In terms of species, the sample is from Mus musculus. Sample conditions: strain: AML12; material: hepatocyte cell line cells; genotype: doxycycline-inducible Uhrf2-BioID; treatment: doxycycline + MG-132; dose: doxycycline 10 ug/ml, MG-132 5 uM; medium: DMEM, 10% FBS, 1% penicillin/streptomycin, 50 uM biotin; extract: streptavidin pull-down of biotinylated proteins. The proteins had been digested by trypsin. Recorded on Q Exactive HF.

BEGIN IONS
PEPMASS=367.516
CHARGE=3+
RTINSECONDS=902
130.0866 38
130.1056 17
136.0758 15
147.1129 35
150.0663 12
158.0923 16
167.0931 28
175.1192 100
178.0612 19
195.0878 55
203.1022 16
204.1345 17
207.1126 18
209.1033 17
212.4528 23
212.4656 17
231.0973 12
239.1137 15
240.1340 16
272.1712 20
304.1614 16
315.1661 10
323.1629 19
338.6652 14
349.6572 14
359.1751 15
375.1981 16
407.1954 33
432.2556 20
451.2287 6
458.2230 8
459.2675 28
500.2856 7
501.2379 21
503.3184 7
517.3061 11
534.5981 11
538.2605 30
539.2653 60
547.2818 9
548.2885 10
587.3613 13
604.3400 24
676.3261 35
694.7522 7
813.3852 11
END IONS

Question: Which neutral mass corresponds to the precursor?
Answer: The value is 1099.526 Da, the product of (m/z − 1.00728) and 3.

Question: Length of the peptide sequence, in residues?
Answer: 9 residues long.

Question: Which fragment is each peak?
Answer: 158.0923 y(1)-NH3; 175.1192 y(1); 304.1614 y(2); 338.6652 y(5)²⁺; 407.1954 y(6)²⁺; 432.2556 y(3); 501.2379 y(8)²⁺; 547.2818 y(4); 676.3261 y(5); 813.3852 y(6)

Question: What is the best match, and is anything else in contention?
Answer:
  VSTHEDKER - secure

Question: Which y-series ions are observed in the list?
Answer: y1, y2, y3, y4, y5, y6 and y8.

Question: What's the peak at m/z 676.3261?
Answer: You are looking at y(5) at m/z 676.3261, which corresponds to the last 5 residues (EDKER), charge 1+.

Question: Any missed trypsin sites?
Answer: 1 (after K7).

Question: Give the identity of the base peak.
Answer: You are looking at y(1) at m/z 175.1192, which corresponds to the last residue (R), charge 1+.